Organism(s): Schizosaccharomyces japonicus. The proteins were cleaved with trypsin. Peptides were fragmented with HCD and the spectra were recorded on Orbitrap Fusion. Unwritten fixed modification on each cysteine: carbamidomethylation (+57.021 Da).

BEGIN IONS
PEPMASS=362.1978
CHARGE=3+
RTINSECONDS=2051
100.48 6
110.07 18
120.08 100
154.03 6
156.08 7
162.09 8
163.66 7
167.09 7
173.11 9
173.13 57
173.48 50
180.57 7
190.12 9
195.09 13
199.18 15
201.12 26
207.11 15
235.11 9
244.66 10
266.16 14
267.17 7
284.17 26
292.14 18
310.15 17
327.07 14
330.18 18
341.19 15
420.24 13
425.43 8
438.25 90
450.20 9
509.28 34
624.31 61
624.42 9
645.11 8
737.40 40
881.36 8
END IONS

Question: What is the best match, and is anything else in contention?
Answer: FSLLDAPGHK (confidence 99%)

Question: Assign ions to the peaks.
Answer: 110.07 is immonium H; 120.08 is immonium F; 167.09 is int GH-CO; 173.13 is int SL-CO; 195.09 is int GH; 201.12 is int SL; 207.11 is a2; 235.11 is b2; 266.16 is y2-H2O; 284.17 is y2; 292.14 is int PGH; 330.18 is b3-H2O; 341.19 is y3; 420.24 is y4-H2O; 438.25 is y4; 509.28 is y5; 624.31 is y6; 737.40 is y7

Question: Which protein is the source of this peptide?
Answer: Eukaryotic peptide chain release factor GTP-binding subunit (sup35, B6JYN0), residues 319 to 328.

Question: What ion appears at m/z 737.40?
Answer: m/z 737.40 corresponds to y7, i.e. the last 7 residues (LDAPGHK), charge 1+.

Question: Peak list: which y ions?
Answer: y2, y3, y4, y5, y6 and y7.